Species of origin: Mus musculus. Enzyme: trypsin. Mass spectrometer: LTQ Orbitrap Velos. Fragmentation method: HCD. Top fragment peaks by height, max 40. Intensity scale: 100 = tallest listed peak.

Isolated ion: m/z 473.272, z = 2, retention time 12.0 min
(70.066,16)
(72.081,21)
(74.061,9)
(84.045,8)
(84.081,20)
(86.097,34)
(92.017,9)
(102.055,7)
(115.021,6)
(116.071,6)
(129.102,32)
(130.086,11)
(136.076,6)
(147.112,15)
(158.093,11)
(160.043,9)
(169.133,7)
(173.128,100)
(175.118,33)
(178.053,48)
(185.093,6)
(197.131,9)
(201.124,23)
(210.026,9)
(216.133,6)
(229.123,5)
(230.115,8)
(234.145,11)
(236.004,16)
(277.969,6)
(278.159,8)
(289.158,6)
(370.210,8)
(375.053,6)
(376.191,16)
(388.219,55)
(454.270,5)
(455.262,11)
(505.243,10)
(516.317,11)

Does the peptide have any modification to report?
Nope.

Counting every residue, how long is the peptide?
The peptide has 9 residues.

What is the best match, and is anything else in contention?
SLTQKPGSK (secure, 99%)

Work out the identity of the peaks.
y1 147.112
y2 234.145
y4 388.219
y5 516.317
b2 201.124
y1-H2O 129.102
y1-NH3 130.086
y2-H2O 216.133
y4-H2O 370.210
a2 173.128
internal TQ 230.115
internal TQKP 455.262
immonium P 70.066
immonium T 74.061
immonium Q-NH3 84.045
immonium K-NH3 84.081
immonium L/I 86.097

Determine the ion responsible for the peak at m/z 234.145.
The annotation at m/z 234.145 is y2, which stands for the last 2 residues (SK), charge 1+.

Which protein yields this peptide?
Regulating synaptic membrane exocytosis protein 1 (Rims1, Q99NE5), residues 1333 to 1341.

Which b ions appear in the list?
b2.

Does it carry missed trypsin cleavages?
There are none.